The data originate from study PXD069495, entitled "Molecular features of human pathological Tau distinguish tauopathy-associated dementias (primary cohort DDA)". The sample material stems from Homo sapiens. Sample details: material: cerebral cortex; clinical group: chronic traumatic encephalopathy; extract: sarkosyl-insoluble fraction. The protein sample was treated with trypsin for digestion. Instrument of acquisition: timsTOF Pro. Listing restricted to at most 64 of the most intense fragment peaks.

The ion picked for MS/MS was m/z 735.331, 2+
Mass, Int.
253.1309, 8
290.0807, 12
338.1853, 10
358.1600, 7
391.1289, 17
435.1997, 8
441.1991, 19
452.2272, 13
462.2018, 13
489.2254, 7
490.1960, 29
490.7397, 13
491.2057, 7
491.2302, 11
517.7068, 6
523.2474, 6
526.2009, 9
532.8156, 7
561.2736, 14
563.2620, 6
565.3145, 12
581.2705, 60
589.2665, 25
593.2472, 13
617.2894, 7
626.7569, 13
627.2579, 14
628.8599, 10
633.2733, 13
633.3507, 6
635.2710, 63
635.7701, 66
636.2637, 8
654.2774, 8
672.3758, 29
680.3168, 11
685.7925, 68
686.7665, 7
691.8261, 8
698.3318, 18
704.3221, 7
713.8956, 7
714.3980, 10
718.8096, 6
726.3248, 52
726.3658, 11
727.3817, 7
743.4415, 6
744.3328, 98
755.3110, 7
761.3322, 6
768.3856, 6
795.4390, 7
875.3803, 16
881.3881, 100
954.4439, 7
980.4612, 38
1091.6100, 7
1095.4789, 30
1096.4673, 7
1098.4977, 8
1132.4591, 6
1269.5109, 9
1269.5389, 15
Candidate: VTC[+71.0371]DVHYENYR
Reliability: 99%
Formula: C63H92N18O21S
Calculated monoisotopic mass: 1468.6405 Da
Explained intensity: 71%
Backbone bonds with an ion: 9 of 10
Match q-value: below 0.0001
Taxon: Homo sapiens
Precursor neutral mass: 1468.647 Da
Matched peaks: 290.08: C[+71.0371]D internal, 338.19: y2, 391.13: TC[+71.0371]D internal, 435.20: y3-17, 441.20: y6^2+, 452.23: y3, 462.20: a4, 490.20: b4, 490.74: y7^2+, 561.27: a5, 563.26: y4-18, 581.27: y4, 589.27: b5, 626.76: y9-17^2+, 627.26: y9-17^2+ isotope, 635.27: y9^2+, 635.77: y9^2+ isotope, 685.79: y10^2+, 698.33: a6, 726.32: b6, 744.33: y5, 881.39: y6, 980.46: y7, 1095.48: y8, 1132.46: b9, 1269.54: y9